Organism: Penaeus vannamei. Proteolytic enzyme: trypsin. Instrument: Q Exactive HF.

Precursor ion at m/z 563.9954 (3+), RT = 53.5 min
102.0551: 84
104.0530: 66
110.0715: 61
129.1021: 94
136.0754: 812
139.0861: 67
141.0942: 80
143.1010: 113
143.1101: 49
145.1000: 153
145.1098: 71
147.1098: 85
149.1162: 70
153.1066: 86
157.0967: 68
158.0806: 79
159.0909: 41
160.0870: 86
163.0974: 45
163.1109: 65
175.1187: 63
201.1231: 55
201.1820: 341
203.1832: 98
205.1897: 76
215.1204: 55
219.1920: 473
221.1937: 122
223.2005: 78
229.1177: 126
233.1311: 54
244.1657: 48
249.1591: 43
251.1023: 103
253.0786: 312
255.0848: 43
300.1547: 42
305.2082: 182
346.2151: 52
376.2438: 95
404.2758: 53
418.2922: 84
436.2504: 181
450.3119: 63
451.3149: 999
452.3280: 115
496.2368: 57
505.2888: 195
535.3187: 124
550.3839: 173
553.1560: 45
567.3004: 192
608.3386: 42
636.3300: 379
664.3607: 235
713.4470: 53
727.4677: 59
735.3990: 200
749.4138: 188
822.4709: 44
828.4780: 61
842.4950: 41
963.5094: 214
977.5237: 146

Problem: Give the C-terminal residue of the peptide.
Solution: Lysine, symbol K.

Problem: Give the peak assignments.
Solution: y1 = 451.31; y3 = 727.47; y4 = 842.50; b1 = 436.25; b2 = 535.32; b3 = 664.36; b4 = 735.40; b6 = 963.51; y6-NH3²⁺ = 505.29; internal-VEA = 300.15; E immonium = 102.06; M immonium = 104.05; Y immonium = 136.08

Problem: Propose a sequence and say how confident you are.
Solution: [+304.2054]-MVEALDYLK[+304.2054], confident, 99%